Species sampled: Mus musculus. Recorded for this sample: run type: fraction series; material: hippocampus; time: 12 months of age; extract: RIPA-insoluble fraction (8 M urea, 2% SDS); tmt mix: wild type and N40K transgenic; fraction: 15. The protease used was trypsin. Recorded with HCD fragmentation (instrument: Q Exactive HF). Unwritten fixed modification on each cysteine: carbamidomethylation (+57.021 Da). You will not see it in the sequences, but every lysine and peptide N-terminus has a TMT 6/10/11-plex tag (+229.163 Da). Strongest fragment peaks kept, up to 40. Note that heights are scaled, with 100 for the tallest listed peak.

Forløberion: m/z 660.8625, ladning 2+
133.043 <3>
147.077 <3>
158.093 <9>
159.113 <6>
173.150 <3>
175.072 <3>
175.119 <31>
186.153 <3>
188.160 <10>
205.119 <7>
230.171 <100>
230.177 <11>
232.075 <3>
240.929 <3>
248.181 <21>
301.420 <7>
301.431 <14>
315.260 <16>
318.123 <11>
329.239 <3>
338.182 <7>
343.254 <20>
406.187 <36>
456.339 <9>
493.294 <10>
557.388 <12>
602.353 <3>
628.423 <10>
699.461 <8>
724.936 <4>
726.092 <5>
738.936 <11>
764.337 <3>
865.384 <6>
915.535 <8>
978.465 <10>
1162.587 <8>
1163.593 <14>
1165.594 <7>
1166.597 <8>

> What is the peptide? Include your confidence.
ILTAATDACR
Assignment confidence: firm

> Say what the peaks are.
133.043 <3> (imm C(cam))
147.077 <3> (?)
158.093 <9> (y1-NH3)
159.113 <6> (?)
173.150 <3> (?)
175.072 <3> (?)
175.119 <31> (y1)
186.153 <3> (?)
188.160 <10> (?)
205.119 <7> (?)
230.171 <100> (cleaved tag)
230.177 <11> (?)
232.075 <3> (internal-AC)
240.929 <3> (?)
248.181 <21> (?)
301.420 <7> (?)
301.431 <14> (?)
315.260 <16> (a1)
318.123 <11> (y2-NH3)
329.239 <3> (?)
338.182 <7> (?)
343.254 <20> (b1)
406.187 <36> (y3)
456.339 <9> (b2)
493.294 <10> (?)
557.388 <12> (b3)
602.353 <3> (?)
628.423 <10> (b4)
699.461 <8> (b5)
724.936 <4> (?)
726.092 <5> (?)
738.936 <11> (?)
764.337 <3> (y7)
865.384 <6> (y8)
915.535 <8> (b7)
978.465 <10> (y9)
1162.587 <8> (?)
1163.593 <14> (?)
1165.594 <7> (?)
1166.597 <8> (?)

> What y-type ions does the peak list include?
y1, y3, y7, y8 and y9.